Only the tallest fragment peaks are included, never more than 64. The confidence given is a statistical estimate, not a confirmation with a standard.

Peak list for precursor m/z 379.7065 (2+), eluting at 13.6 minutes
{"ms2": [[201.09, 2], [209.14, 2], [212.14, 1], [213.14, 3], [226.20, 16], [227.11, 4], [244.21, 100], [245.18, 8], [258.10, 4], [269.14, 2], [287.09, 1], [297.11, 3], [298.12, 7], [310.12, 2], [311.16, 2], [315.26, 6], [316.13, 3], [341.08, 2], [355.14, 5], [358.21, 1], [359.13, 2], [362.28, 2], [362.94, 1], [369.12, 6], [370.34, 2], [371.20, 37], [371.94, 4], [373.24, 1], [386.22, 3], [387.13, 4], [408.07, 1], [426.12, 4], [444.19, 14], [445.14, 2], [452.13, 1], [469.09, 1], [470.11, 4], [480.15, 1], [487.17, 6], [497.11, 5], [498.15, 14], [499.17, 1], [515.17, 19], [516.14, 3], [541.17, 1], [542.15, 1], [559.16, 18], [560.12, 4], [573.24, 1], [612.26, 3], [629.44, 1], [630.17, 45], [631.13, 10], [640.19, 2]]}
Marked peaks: y2 = 244.21, y4 = 444.19, y5 = 559.16, y6 = 630.17, b3 = 315.26, b4 = 386.22, b5 = 515.17, y2-H2O = 226.20, y3-H2O = 355.14, y4-H2O = 426.12, b3-H2O = 297.11, b3-NH3 = 298.12, b4-NH3 = 369.12, b5-H2O = 497.11, b5-NH3 = 498.15, a5 = 487.17, y4 isotope = 445.14, b5-NH3 isotope = 499.17, b5 isotope = 516.14, y5 isotope = 560.12, y6 isotope = 631.13
Peptide call: KADAEPK
Match confidence: 0.99
Theoretical neutral mass: 757.3970 Da | Precursor error: +1.9 ppm | Backbone bonds with an ion: 5 of 6 | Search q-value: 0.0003 | From protein: Pyruvate dehydrogenase E1 component subunit alpha (pdhA, P21881) | Protein's organism: Bacillus subtilis | Measured neutral mass: 757.398 Da | Residues the ladder does not order: P6-K7

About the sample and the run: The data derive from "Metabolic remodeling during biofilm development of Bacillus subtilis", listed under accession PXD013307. Sample from Bacillus subtilis subsp. subtilis NCIB 3610 = ATCC 6051 = DSM 10. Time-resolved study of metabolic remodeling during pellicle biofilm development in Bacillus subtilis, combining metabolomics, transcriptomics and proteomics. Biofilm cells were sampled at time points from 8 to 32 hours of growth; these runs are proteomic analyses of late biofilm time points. Conditions of this sample: strain: NCIB 3610; material: pellicle biofilm cells; time: 28 h. The proteins were cleaved with trypsin. Fragmentation was carried out by HCD. Expect fragment mass errors of up to 0.5 m/z.